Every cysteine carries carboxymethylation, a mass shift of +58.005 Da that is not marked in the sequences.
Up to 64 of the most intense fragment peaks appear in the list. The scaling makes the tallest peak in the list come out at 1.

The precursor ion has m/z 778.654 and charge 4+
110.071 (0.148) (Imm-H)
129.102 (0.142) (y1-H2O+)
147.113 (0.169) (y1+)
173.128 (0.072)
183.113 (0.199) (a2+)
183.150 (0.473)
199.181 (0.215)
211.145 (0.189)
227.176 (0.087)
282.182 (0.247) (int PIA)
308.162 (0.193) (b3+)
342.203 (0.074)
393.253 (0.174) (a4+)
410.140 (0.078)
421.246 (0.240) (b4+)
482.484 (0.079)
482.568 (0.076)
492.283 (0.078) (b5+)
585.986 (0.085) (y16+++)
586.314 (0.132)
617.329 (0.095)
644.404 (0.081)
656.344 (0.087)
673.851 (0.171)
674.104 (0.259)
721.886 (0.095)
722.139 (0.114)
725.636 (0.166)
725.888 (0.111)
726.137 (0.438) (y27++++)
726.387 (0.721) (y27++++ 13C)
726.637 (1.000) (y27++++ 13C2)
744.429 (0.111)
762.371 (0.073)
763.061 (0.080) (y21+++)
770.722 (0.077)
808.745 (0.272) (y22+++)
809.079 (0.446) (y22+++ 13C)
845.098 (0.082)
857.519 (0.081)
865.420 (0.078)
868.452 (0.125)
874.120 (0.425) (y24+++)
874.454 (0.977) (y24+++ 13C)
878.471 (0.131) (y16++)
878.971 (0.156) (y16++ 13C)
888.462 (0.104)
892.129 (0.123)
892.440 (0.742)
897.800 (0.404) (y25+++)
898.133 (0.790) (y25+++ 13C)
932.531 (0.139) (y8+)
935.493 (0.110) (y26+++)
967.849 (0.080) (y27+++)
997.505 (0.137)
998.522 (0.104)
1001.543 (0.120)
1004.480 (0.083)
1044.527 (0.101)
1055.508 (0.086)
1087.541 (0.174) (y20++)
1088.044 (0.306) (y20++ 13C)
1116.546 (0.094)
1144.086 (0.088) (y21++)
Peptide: [Gln->pyro-Glu]-QVPIAPVHLSSEDGGDRLSTHELTSLLEK 0.90
Modified residues: cyclisation to pyroglutamate on the N-terminus | Calculated mass: 3110.5884 Da | Share of listed intensity explained: 63% | Measured neutral mass: 3110.587 Da | Order not shown by the fragments: Q1-V2, P6-V7, S10-D13, G14-H21, E22-E28

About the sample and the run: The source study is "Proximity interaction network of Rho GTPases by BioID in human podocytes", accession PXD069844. The specimen is from Homo sapiens. Sample conditions: material: immortalized podocytes, streptavidin pulldown; treatment: BioID bait Cdc42; genotype: wild type. Digestion enzyme: trypsin. Acquired on Orbitrap Fusion.